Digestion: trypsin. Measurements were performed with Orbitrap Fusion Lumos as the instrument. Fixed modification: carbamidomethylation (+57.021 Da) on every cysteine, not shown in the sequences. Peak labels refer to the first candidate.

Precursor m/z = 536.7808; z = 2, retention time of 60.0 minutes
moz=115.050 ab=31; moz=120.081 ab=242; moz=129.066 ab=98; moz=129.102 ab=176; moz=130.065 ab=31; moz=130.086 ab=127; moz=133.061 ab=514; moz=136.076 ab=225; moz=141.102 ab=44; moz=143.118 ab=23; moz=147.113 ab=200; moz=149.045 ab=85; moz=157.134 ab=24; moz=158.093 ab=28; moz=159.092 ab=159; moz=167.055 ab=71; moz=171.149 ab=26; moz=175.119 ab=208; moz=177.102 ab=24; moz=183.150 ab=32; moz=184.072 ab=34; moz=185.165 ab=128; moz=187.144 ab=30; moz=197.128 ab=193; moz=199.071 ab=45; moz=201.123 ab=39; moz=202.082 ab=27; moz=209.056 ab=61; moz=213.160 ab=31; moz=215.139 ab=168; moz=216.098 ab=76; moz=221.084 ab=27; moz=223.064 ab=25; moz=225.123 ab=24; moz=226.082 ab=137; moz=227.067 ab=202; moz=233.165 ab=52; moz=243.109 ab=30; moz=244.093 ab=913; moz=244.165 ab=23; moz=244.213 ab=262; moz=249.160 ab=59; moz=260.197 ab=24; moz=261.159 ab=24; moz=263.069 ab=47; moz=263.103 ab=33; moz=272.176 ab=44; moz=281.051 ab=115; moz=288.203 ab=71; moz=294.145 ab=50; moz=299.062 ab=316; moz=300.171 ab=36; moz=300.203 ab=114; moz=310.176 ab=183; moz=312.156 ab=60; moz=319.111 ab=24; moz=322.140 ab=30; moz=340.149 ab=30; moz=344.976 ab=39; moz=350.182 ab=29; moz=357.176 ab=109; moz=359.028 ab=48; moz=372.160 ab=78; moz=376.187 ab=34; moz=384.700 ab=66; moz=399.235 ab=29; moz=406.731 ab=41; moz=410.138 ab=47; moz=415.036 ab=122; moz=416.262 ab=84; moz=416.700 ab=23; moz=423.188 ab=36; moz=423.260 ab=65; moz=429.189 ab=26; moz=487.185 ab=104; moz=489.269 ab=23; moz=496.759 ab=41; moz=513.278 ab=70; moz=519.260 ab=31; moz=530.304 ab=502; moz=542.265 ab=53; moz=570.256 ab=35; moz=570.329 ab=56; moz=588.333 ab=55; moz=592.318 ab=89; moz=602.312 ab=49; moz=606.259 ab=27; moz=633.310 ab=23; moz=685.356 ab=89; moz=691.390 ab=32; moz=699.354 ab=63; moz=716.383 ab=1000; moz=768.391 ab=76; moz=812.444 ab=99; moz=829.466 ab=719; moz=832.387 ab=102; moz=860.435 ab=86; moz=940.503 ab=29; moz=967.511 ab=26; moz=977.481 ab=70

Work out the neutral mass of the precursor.
The calculation (m/z − 1.00728) × 2 returns 1071.547 Da.

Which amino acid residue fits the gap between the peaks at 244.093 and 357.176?
They sit 113.083 apart, and that matches leucine or isoleucine (L/I) (residue mass 113.084).

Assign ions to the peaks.
mz,ion
175.119,y1 +R
288.203,y2 +L
416.262,y3 +Q
530.304,y4 +N
716.383,y5 +W
829.466,y6 +L
244.093,b2 +DQ
357.176,b3 +L
158.093,y1-NH3
399.235,y3-NH3
513.278,y4-NH3
699.354,y5-NH3
350.182,y5-NH3 2+
812.444,y6-NH3
940.503,y7-NH3
226.082,b2-H2O
227.067,b2-NH3
340.149,b3-NH3
216.098,a2
243.109,internal-NQ
272.176,internal-LW-CO
300.171,internal-LW
429.189,internal-WNQ
159.092,imm(W)

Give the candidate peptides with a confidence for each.
DQLWNQLR - 0.99
Probable co-eluting peptide: EIM(ox)DFLYK (2+, m/z 537.76): y1 147.113, y2 310.176, y3 423.260, y4 570.329, y5 685.356, y6 832.387